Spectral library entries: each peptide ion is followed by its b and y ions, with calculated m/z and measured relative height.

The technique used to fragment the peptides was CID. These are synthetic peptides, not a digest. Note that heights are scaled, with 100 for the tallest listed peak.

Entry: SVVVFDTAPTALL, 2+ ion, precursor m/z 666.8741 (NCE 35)
187.108=1% [b2+],
245.186=6% [y2+],
286.176=10% [b3+],
316.223=2% [y3+],
385.245=16% [b4+],
417.271=1% [y4+],
514.324=68% [y5+],
532.313=59% [b5+],
585.361=28% [y6+],
647.340=13% [b6+],
686.408=10% [y7+],
748.388=22% [b7+],
801.435=100% [y8+],
819.425=34% [b8+],
916.477=3% [b9+],
948.504=25% [y9+],
1017.525=4% [b10+],
1047.572=12% [y10+],
1088.562=37% [b11+],
1146.641=1% [y11+],
1201.646=12% [b12+],
1245.709=1% [y12+]

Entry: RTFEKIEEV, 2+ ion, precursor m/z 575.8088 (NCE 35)
247.129=9% [y2+],
258.156=9% [b2+],
309.179=2% [y5++],
376.171=4% [y3+],
388.227=10% [b6++],
405.224=17% [b3+],
447.234=10% [y7++],
452.748=30% [b7++],
489.255=10% [y4+],
517.269=100% [b8++],
534.267=55% [b4+],
617.350=9% [y5+],
662.362=31% [b5+],
746.393=1% [y6+],
775.446=69% [b6+],
893.461=4% [y7+],
904.489=50% [b7+],
994.509=2% [y8+],
1033.531=1% [b8+]

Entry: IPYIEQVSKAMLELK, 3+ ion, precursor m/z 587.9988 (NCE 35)
195.123=2% [y3++],
211.144=6% [b2+],
260.197=11% [y2+],
317.186=5% [y5++],
374.207=9% [b3+],
389.239=6% [y3+],
460.268=9% [y8++],
487.292=12% [b4+],
502.324=17% [y4+],
509.802=13% [y9++],
565.316=46% [b10++],
573.831=74% [y10++],
616.334=8% [b5+],
630.836=15% [b11++],
633.364=11% [y5+],
638.352=22% [y11++],
687.378=11% [b12++],
694.895=33% [y12++],
704.401=10% [y6+],
744.393=10% [b6+],
751.900=32% [b13++],
776.426=69% [y13++],
808.442=11% [b14++],
824.953=100% [y14++],
832.496=14% [y7+],
843.461=9% [b7+],
919.528=3% [y8+],
930.493=7% [b8+],
1018.597=2% [y9+],
1129.625=2% [b10+],
1146.655=1% [y10+],
1260.666=1% [b11+],
1275.698=1% [y11+],
1373.750=1% [b12+]

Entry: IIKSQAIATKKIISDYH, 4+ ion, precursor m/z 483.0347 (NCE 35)
156.077=3% [y1+],
160.074=1% [y2++],
178.139=1% [b3++],
227.175=5% [b2+],
261.103=1% [y4++],
285.684=1% [b5++],
292.492=1% [y7+++],
317.645=1% [y5++],
319.140=18% [y2+],
321.203=2% [b6++],
335.191=1% [y8+++],
352.225=1% [b10+++],
355.270=3% [b3+],
368.873=2% [y9+++],
374.187=1% [y6++],
377.745=2% [b7++],
392.552=5% [y10+++],
394.924=1% [b11+++],
413.263=1% [b8++],
430.247=5% [y11+++],
432.618=1% [b12+++],
434.167=1% [y3+],
438.235=4% [y7++],
442.302=1% [b4+],
453.926=2% [y12+++],
470.313=3% [b13+++],
499.324=1% [b14+++],
502.282=2% [y8++],
521.199=7% [y4+],
537.666=29% [b15+++],
552.806=10% [y9++],
568.321=100% [y15+++],
570.361=2% [b5+],
588.325=42% [y10++],
591.882=5% [b11++],
592.021=5% [b16+++],
606.016=57% [y16+++],
634.283=5% [y5+],
641.398=13% [b6+],
644.867=9% [y11++],
648.424=3% [b12++],
680.385=3% [y12++],
744.414=1% [y13++],
747.367=4% [y6+],
748.482=1% [b14++],
754.482=1% [b7+],
787.930=11% [y14++],
805.996=1% [b15++],
825.519=1% [b8+],
851.978=1% [y15++],
875.462=2% [y7+],
908.520=1% [y16++],
926.567=1% [b9+],
1003.557=1% [y8+],
1054.662=1% [b10+],
1104.605=1% [y9+],
1175.642=1% [y10+],
1288.726=1% [y11+]

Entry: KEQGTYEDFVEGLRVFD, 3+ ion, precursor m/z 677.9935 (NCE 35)
222.116=1% [b4++],
258.145=1% [b2+],
281.113=8% [y2+],
325.187=1% [y5++],
353.698=1% [y6++],
380.182=3% [y3+],
386.203=1% [b3+],
418.219=2% [y7++],
418.693=2% [b7++],
443.225=1% [b4+],
467.753=2% [y8++],
476.206=1% [b8++],
536.283=10% [y4+],
541.287=2% [y9++],
544.273=2% [b5+],
549.741=1% [b9++],
598.801=1% [y10++],
599.275=11% [b10++],
649.367=7% [y5+],
663.796=15% [b11++],
692.307=2% [b12++],
706.388=16% [y6+],
707.336=5% [b6+],
748.849=10% [b13++],
795.378=1% [y13++],
823.888=1% [y14++],
826.899=31% [b14++],
835.431=13% [y7+],
836.378=6% [b7+],
876.434=100% [b15++],
887.918=1% [y15++],
934.499=2% [y8+],
949.968=32% [b16++],
951.405=7% [b8+],
952.439=1% [y16++],
1081.568=1% [y9+],
1098.474=2% [b9+],
1196.595=1% [y10+],
1197.542=2% [b10+],
1325.637=1% [y11+],
1326.585=1% [b11+],
1383.606=1% [b12+]

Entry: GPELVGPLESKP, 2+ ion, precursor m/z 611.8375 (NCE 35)
244.166=3% [y2+],
284.124=10% [b3+],
331.198=6% [y3+],
364.203=1% [y7++],
397.208=21% [b4+],
460.240=12% [y4+],
470.279=1% [y9++],
496.277=70% [b5+],
553.298=19% [b6+],
554.306=13% [b11++],
573.324=3% [y5+],
583.327=7% [y11++],
650.351=1% [b7+],
670.377=21% [y6+],
727.398=100% [y7+],
763.435=17% [b8+],
826.467=34% [y8+],
892.477=17% [b9+],
939.551=10% [y9+],
979.509=8% [b10+],
1068.594=2% [y10+],
1107.604=43% [b11+],
1165.646=1% [y11+]

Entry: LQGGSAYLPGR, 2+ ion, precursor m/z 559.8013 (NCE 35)
175.119=1% [y1+],
232.140=1% [y2+],
242.150=24% [b2+],
299.171=3% [b3+],
303.174=1% [y5++],
329.193=52% [y3+],
356.193=2% [b4+],
382.208=1% [y7++],
439.230=1% [y9++],
442.277=21% [y4+],
443.225=6% [b5+],
503.259=10% [y10++],
514.262=7% [b6+],
605.341=23% [y5+],
676.378=14% [y6+],
677.325=11% [b7+],
763.410=7% [y7+],
790.409=20% [b8+],
820.431=8% [y8+],
877.453=100% [y9+],
887.462=1% [b9+],
944.484=1% [b10+],
1005.511=1% [y10+]

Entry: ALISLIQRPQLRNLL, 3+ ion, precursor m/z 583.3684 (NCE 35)
185.128=6% [b2+],
245.186=1% [y2+],
298.213=8% [b3+],
359.229=1% [y3+],
378.740=1% [y6++],
385.245=6% [b4+],
427.266=2% [y7++],
448.290=11% [b8++],
498.329=15% [b5+],
505.317=20% [y8++],
515.330=1% [y4+],
560.846=3% [b10++],
569.346=43% [y9++],
611.413=9% [b6+],
617.388=2% [b11++],
625.888=73% [y10++],
628.414=1% [y5+],
682.430=29% [y11++],
695.438=1% [b12++],
725.946=78% [y12++],
739.471=6% [b7+],
752.460=1% [b13++],
756.473=1% [y6+],
782.488=100% [y13++],
809.002=9% [b14++],
839.030=1% [y14++],
853.525=10% [y7+],
895.572=1% [b8+],
1009.627=1% [y8+],
1120.684=1% [b10+]

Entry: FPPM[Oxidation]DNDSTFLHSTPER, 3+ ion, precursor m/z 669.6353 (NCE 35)
201.111=1% [y3++],
245.128=6% [b2+],
295.151=1% [y5++],
304.162=1% [y2+],
342.181=3% [b3+],
363.680=4% [y6++],
401.214=9% [y3+],
420.222=2% [y7++],
489.217=3% [b4+],
493.756=3% [y8++],
502.262=5% [y4+],
544.280=3% [y9++],
587.796=9% [y10++],
589.294=14% [y5+],
604.244=17% [b5+],
645.310=9% [y11++],
709.806=6% [b12++],
718.286=2% [b6+],
726.353=8% [y6+],
753.322=5% [b13++],
759.845=6% [y13++],
803.846=3% [b14++],
833.313=5% [b7+],
833.362=5% [y14++],
839.437=5% [y7+],
852.372=2% [b15++],
881.889=100% [y15++],
916.893=4% [b16++],
920.345=2% [b8+],
930.415=4% [y16++],
986.505=1% [y8+],
1021.393=2% [b9+],
1087.553=1% [y9+],
1168.462=2% [b10+],
1174.585=2% [y10+],
1281.546=1% [b11+],
1403.655=1% [y12+],
1518.682=1% [y13+]

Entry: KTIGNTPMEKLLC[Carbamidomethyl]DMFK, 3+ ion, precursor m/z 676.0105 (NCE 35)
213.114=1% [y3++],
230.150=1% [b2+],
257.653=1% [b5++],
294.181=3% [y2+],
308.177=1% [b6++],
343.234=1% [b3+],
350.643=1% [y5++],
400.255=1% [b4+],
407.185=1% [y6++],
422.223=1% [b8++],
425.222=13% [y3+],
463.727=2% [y7++],
486.745=2% [b9++],
514.298=2% [b5+],
527.775=11% [y8++],
540.249=9% [y4+],
550.792=2% [b10++],
592.296=2% [y9++],
607.334=11% [b11++],
615.346=6% [b6+],
657.816=5% [y10++],
700.279=16% [y5+],
706.343=8% [y11++],
712.399=2% [b7+],
743.891=2% [b13++],
756.867=4% [y12++],
801.405=17% [b14++],
813.363=31% [y6+],
842.399=24% [y14++],
843.439=18% [b8+],
866.925=34% [b15++],
898.941=55% [y15++],
926.447=21% [y7+],
940.459=22% [b16++],
949.465=100% [y16++],
972.482=9% [b9+],
1054.542=4% [y8+],
1100.577=4% [b10+],
1183.585=2% [y9+],
1213.661=1% [b11+],
1314.625=1% [y10+],
1411.678=3% [y11+],
1486.776=1% [b13+],
1512.726=1% [y12+],
1683.790=1% [y14+]

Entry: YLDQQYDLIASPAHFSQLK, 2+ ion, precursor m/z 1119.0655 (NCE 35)
388.255=1% [y3+],
392.182=2% [b3+],
475.287=7% [y4+],
520.240=3% [b4+],
543.291=1% [y10++],
622.356=10% [y5+],
648.299=9% [b5+],
656.375=2% [y12++],
713.888=1% [y13++],
759.415=12% [y6+],
795.420=2% [y14++],
808.391=2% [b14++],
811.362=5% [b6+],
830.452=3% [y7+],
859.449=3% [y15++],
881.925=2% [b15++],
923.478=10% [y16++],
925.441=1% [b16++],
926.389=14% [b7+],
927.505=76% [y8+],
980.992=23% [y17++],
989.471=5% [b17++],
1014.537=83% [y9+],
1037.534=7% [y18++],
1039.473=18% [b8+],
1046.013=6% [b18++],
1085.574=100% [y10+],
1152.557=14% [b9+],
1198.658=45% [y11+],
1223.594=12% [b10+],
1310.626=8% [b11+],
1311.742=37% [y12+],
1407.679=1% [b12+],
1426.769=25% [y13+],
1478.716=2% [b13+],
1589.832=22% [y14+],
1615.775=9% [b14+],
1717.891=4% [y15+],
1762.844=6% [b15+],
1849.875=3% [b16+],
1960.976=1% [y17+],
1977.934=4% [b17+]

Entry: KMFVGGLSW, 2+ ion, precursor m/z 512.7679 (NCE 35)
205.097=45% [y1+],
260.143=4% [b2+],
282.154=1% [b5++],
292.129=75% [y2+],
367.207=1% [b7++],
405.213=5% [y3+],
407.211=19% [b3+],
410.723=4% [b8++],
462.235=7% [y4+],
506.280=45% [b4+],
519.256=5% [y5+],
563.301=9% [b5+],
618.325=22% [y6+],
620.323=5% [b6+],
733.407=93% [b7+],
765.393=9% [y7+],
820.439=100% [b8+],
896.433=1% [y8+]